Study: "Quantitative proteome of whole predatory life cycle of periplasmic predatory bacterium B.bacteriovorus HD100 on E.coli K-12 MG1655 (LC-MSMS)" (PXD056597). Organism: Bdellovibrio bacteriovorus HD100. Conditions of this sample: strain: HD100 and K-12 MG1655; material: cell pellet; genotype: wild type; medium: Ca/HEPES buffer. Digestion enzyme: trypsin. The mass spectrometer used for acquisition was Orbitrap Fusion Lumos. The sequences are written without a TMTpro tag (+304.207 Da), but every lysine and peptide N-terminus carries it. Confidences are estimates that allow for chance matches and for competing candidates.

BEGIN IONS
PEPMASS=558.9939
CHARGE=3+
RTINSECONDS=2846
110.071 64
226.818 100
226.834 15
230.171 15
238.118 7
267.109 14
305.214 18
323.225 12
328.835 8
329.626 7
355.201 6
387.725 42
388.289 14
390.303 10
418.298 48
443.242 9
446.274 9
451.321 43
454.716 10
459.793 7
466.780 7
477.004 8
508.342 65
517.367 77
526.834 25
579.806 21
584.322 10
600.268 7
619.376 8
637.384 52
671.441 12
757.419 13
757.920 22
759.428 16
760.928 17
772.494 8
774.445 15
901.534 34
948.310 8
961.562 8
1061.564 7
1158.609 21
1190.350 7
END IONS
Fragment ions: Imm-H at 110.071 | internal-EH at 267.109 | whole tag at 305.214 | internal-VPGT at 355.201 | y4++ at 387.725 | a1 at 390.303 | b1 at 418.298 | y5-H2O++ at 443.242 | y1 at 451.321 | y2 at 508.342 | b2 at 517.367 | y8++ at 579.806 | b8++ at 584.322 | y3-H2O at 619.376 | y3 at 637.384 | b4 at 671.441 | y4-NH3 at 757.419 | b5 at 772.494 | y4 at 774.445 | b6 at 901.534 | y7 at 1061.564 | y8 at 1158.609
Assignment: LVPGTEHEGK (almost certain, 99%)
Error: +0.1 ppm | Cleavages seen: 9 of 9 | Protein match: Superoxide dismutase (B9G79_07175, A0A1Z3N7C8) | Protein's organism: Bdellovibrio bacteriovorus | Residues the ladder does not order: none